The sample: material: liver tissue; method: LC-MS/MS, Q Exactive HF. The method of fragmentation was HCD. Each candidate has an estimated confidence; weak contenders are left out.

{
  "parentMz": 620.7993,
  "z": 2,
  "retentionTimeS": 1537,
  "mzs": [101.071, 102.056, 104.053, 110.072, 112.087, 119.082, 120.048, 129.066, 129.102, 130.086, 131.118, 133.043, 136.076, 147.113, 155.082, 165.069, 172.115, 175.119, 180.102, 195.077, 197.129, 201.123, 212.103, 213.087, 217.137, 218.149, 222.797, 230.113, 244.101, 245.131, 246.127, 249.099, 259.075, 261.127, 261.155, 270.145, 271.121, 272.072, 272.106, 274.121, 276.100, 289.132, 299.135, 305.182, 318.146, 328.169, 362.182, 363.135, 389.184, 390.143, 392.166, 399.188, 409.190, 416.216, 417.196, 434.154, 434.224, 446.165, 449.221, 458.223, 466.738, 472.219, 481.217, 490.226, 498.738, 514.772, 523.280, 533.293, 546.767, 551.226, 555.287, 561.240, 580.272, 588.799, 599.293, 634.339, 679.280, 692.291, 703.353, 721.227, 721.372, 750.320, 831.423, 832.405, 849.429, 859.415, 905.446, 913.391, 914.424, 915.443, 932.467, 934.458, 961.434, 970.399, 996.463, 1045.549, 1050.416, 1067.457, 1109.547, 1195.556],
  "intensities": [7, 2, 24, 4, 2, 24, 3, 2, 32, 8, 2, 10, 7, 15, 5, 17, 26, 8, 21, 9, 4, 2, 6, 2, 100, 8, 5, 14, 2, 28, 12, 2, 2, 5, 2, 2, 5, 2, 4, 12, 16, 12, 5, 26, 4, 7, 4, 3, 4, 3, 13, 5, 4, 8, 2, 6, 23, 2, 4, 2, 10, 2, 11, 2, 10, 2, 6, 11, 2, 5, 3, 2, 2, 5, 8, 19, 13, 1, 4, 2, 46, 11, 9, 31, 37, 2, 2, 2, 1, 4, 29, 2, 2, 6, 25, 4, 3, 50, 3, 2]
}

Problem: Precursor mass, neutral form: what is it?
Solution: Using (m/z − 1.00728) × 2, the mass is 1239.584 Da.

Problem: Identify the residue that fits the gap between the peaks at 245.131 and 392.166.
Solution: Gap of 147.035 observed, consistent with residue mass 147.035 for methionine (M) with oxidation.

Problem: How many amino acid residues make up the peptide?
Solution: Peptide length = 11 residues.

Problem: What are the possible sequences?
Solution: MLM(+15.99)QSTVESAK, firm, 99%

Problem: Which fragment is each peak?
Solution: 101.071 (imm Q); 102.056 (imm E); 104.053 (imm M); 129.102 (y1-H2O); 130.086 (y1-NH3); 147.113 (y1); 201.123 (y2-NH3); 217.137 (a2); 218.149 (y2); 245.131 (b2); 261.127 (LM(+15.99) internal); 276.100 (M(+15.99)Q internal); 305.182 (y3); 328.169 (b3-CH4SO); 363.135 (M(+15.99)QS internal); 389.184 (LM(+15.99)Q internal); 392.166 (b3); 416.216 (y4-H2O); 417.196 (y4-NH3); 434.224 (y4); 466.738 (y9-CH4SO 2+); 490.226 (y9-NH3 2+); 498.738 (y9 2+); 533.293 (y5); 546.767 (y10-NH3 2+); 588.799 (parent-CH4SO 2+); 634.339 (y6); 703.353 (y7-H2O); 721.372 (y7); 831.423 (y8-H2O); 832.405 (y8-NH3); 849.429 (y8); 932.467 (y9-CH4SO); 996.463 (y9); 1045.549 (y10-CH4SO); 1109.547 (y10)

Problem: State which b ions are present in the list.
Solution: b2 and b3.

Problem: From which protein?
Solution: C-1-tetrahydrofolate synthase, cytoplasmic (MTHFD1, P11586), residues 282 to 292.

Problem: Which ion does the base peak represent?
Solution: The ion a2 gives the peak at m/z 217.137; it corresponds to the first 2 residues (ML), charge 1+, minus CO.

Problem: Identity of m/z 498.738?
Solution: m/z 498.738: y9 2+, the last 9 residues (MQSTVESAK), charge 2+.